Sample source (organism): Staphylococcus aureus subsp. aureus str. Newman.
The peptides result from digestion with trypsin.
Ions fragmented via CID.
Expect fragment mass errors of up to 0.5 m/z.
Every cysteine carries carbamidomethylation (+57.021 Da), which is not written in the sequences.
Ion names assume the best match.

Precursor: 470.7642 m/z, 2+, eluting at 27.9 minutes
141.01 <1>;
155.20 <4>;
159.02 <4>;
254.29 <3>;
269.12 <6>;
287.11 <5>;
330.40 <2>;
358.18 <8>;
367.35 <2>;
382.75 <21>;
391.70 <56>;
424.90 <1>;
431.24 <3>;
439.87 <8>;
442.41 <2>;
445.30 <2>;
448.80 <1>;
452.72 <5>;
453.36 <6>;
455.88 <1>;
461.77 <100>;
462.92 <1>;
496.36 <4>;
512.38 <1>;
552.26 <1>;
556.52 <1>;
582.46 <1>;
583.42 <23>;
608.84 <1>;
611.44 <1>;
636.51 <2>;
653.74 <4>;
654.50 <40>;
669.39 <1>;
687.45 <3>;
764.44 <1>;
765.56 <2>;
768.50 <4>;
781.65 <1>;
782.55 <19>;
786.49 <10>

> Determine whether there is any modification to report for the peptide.
Yes, this peptide has a heavy SILAC label on K9.

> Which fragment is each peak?
155.20 y1 +K(+8.01); 254.29 y2 +V; 367.35 y3 +I; 496.36 y4 +E; 583.42 y5 +S; 654.50 y6 +A; 782.55 y7 +Q; 391.70 y7++; 159.02 b2 +GT; 287.11 b3 +Q; 358.18 b4 +A; 445.30 b5 +S; 687.45 b7 +EI; 786.49 b8 +V; 765.56 y7-NH3; 382.75 y7-H2O++; 269.12 b3-H2O; 768.50 b8-H2O; 461.77 precursor-H2O++

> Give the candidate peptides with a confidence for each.
GTQASEIVK(+8.01)
Assignment confidence: very high
Other possibilities: none in contention